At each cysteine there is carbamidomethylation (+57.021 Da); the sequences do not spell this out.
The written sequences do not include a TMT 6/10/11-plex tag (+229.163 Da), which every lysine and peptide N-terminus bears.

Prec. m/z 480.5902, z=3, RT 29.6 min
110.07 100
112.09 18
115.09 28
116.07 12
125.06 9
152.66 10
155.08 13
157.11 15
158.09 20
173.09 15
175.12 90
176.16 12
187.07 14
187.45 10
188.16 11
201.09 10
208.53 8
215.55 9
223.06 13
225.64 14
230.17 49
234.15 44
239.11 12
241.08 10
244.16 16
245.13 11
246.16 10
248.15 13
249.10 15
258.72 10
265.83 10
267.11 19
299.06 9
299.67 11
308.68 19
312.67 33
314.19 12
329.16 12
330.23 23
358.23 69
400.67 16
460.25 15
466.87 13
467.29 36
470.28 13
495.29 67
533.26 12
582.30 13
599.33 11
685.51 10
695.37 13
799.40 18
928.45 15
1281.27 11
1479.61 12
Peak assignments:
| m/z | ion |
|---|---|
| 110.07 | Imm-H |
| 175.12 | y1 |
| 358.23 | b1 |
| 495.29 | b2 |
| 230.17 | whole tag |
| 467.29 | a2 |
| 312.67 | b3^2 |
| 330.23 | a1 |
| 158.09 | y1-NH3 |
| 308.68 | y5^2 |
| 267.11 | int HE |
| 799.40 | y7-NH3 |
| 112.09 | Imm-R-NH3 |
| 244.16 | y4^2 |
| 928.45 | y8-NH3 |
| 249.10 | int HE-H2O |
| 173.09 | int EA-CO |
| 157.11 | y1-H2O |
| 187.07 | int EG |
| 470.28 | y4-NH3 |
| 695.37 | b4 |
| 248.15 | b2^2 |
| 533.26 | y9-NH3^2 |
| 314.19 | y2-NH3 |
| 239.11 | int HE-CO |
| 599.33 | y5-NH3 |
| 299.67 | y5-H2O^2 |
| 201.09 | int EA |
Sequences that fit:
* QHEAEEGVRR, firm, 99%
Mods: only the fixed ones | Error: +0.5 ppm | Intensity explained: 68% | Bond coverage: 7 of 9 | Protein match: Plectin (PLEC, Q15149) | Protein positions: 2696-2705 | Protein's organism: Homo sapiens | Precursor neutral mass: 1438.749 Da | Residues the ladder does not order: G7-R9

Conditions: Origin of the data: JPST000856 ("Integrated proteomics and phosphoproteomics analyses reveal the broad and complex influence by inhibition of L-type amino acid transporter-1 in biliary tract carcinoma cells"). The sample material stems from Homo sapiens. Sample conditions: strain: KKU-213; material: biliary tract cancer cells; extract: whole proteome. Protein digestion was performed with trypsin. Instrument of acquisition: Q Exactive.